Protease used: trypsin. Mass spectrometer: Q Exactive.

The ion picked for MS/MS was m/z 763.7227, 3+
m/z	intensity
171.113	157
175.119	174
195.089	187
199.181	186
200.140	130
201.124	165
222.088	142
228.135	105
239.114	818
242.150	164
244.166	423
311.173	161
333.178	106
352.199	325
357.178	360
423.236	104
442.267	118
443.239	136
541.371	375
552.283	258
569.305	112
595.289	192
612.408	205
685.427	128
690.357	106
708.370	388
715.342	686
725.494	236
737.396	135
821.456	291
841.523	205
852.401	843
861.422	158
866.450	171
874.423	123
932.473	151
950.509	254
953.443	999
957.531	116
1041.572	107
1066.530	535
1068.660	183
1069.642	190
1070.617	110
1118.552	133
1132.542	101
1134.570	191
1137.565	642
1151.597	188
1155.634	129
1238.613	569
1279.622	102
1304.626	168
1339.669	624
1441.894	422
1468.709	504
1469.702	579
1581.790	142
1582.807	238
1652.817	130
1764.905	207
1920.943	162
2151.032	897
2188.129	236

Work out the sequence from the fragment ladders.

A neutral mass of 2288.146 Da follows from the precursor at m/z 763.7227 with charge 3+.

In the y series, reading runs from the C-terminus and begins at water plus a proton (19.018):
y1 175.119: +156.101 = R
y3 423.236: +248.117 = tentatively F + T, order unknown
y4 552.283: +129.047 = E
y5 715.342: +163.059 = Y
y6 852.401: +137.059 = H
y7 953.443: +101.042 = T
y8 1066.530: +113.087 = L/I
y9 1137.565: +71.035 = A
y10 1238.613: +101.048 = T
y11 1339.669: +101.056 = T
y12 1468.709: +129.040 = E
y13 1581.790: +113.081 = L/I
Subtract the last y ion from the whole peptide (MH+): 707.36 = a gap of unknown composition

b ions: N-terminus first, starting mass one proton (1.007):
b2 239.114: +238.107 = tentatively H + T, order unknown
b3 352.199: +113.085 = L/I
b5 595.289: +243.090 = tentatively D + Q, or E + N, or G + W, order unknown
b6 708.370: +113.081 = L/I
b7 821.456: +113.086 = L/I
b8 950.509: +129.053 = E

Together the steps give {238.107}L{243.090}LLETTALTHYE{248.117}R, with each open stretch written as its mass. Leu and Ile weigh the same, so both are written L.

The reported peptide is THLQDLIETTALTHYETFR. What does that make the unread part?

TH accounts for the 238.107 gap (calc. 238.107).
QD accounts for the 243.090 gap (calc. 243.086).
TF accounts for the 248.117 gap (calc. 248.116).
Calculated mass 2288.144 Da; observed 2288.146 Da.

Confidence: very strong, 99%
Identified fragments:
175.119,y1
423.236,y3
552.283,y4
715.342,y5
852.401,y6
953.443,y7
1066.530,y8
1137.565,y9
1238.613,y10
1339.669,y11
1468.709,y12
1581.790,y13
2188.129,y18
239.114,b2
352.199,b3
595.289,b5
708.370,b6
821.456,b7
950.509,b8
1920.943,y16-NH3
690.357,b6-H2O
932.473,b8-H2O
1134.570,b10-H2O
242.150,int(LQ)
357.178,int(LQD)
1469.702,y12 isotope